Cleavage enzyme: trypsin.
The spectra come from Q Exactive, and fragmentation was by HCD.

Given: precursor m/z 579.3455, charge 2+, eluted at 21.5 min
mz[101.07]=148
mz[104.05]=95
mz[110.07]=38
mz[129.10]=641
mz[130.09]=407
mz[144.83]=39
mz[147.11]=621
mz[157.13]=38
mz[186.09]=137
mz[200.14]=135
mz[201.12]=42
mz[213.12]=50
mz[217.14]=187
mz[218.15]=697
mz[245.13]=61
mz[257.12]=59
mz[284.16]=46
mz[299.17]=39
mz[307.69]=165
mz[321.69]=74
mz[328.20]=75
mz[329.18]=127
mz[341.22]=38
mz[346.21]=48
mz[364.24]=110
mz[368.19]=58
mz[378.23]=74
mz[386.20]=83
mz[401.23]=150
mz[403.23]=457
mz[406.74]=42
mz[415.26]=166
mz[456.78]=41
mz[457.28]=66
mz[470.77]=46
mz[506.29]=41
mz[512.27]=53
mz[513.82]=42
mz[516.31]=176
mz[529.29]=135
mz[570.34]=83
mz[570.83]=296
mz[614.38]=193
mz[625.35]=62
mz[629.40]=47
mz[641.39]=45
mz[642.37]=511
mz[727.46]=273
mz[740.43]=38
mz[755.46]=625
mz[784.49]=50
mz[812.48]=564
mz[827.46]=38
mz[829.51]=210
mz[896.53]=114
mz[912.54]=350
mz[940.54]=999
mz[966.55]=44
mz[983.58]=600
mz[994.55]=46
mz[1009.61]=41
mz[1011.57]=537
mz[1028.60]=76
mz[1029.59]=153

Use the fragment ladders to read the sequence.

The precursor at m/z 579.3455, charge 2+, has a neutral mass of 1156.676 Da.

y-ion ladder, read starting at the C-terminus, from H2O plus a proton (19.018):
y1 147.11: +128.09 = K
y2 218.15: +71.04 = A
y3 346.21: +128.06 = Q
y4 403.23: +57.02 = G
y5 516.31: +113.08 = L/I
y6 629.40: +113.09 = L/I
From the final y ion to the whole peptide (MH+): 528.28 = an unresolved gap

Reading the b ions from the N-terminus, with a proton (1.007) as the start:
b2 245.13: +244.12 = perhaps F + P, or L/I + M (order unknown)
b3 401.23: +156.10 = R
b4 529.29: +128.06 = Q
b5 642.37: +113.08 = L/I
b6 755.46: +113.09 = L/I
b7 812.48: +57.02 = G
b8 940.54: +128.06 = Q
b9 1011.57: +71.03 = A
Step from the last b ion to MH+ less water: 128.10 = K

So far the sequence reads [244.12]RQLLGQAK, with masses in place of the unread parts. Read L as L or I.

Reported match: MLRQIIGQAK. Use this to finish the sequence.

The gap of 244.12 is ML, calculated 244.125.
Peptide mass: 1156.675 Da (calculated).

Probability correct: 99%
What each peak is: 101.07 is imm. Q, 104.05 is imm. M, 129.10 is y1-H2O, 130.09 is y1-NH3, 147.11 is y1, 186.09 is internal GQ, 200.14 is y2-H2O, 201.12 is y2-NH3, 217.14 is a2, 218.15 is y2, 245.13 is b2, 257.12 is internal GQA, 299.17 is internal IGQ, 321.69 is b5^2, 328.20 is y3-H2O, 329.18 is y3-NH3, 346.21 is y3, 378.23 is b6^2, 386.20 is y4-NH3, 401.23 is b3, 403.23 is y4, 406.74 is b7^2, 457.28 is y8^2, 470.77 is b8^2, 506.29 is b9^2, 512.27 is b4-NH3, 513.82 is y9^2, 516.31 is y5, 529.29 is b4, 570.34 is p-H2O^2, 570.83 is p-NH3^2, 614.38 is a5, 625.35 is b5-NH3, 629.40 is y6, 642.37 is b5, 727.46 is a6, 740.43 is y7-NH3, 755.46 is b6, 784.49 is a7, 812.48 is b7, 896.53 is y8-NH3, 912.54 is a8, 940.54 is b8, 983.58 is a9, 994.55 is b9-NH3, 1009.61 is y9-NH3, 1011.57 is b9